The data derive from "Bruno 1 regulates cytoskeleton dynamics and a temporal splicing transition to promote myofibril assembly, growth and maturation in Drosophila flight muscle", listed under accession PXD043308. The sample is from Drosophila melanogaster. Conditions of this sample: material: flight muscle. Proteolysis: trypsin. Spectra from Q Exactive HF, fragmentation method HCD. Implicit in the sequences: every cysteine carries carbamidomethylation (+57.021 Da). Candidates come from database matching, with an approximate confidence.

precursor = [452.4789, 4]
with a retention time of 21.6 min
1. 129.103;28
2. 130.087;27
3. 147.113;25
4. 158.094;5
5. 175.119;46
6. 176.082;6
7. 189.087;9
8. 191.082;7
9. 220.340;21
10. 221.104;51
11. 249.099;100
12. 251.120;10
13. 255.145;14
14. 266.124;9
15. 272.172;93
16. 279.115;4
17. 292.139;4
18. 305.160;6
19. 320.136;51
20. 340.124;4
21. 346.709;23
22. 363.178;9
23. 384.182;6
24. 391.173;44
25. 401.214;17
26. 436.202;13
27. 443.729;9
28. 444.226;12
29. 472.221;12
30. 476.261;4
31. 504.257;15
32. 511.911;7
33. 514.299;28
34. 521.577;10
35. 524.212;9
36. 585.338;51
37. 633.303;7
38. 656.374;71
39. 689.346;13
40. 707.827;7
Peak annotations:
147.113 → y_1+ +K
266.124 → b_2+ +HQ
524.212 → b_4+ +EE
707.827 → b_11++
472.221 → b_11+++
129.103 → y_1-H2O+
130.087 → y_1-NH3+
249.099 → b_2-NH3+
Potential peptides: {"HQEEHDKPRQEFVK": "90%"}
Modifications: none
Calculated monoisotopic mass: 1805.8809 Da
Precursor error: +3.1 ppm
Matched intensity: 24%
Protein: Levy, isoform A (levy, Q9W1N3)
Precursor neutral mass: 1805.886 Da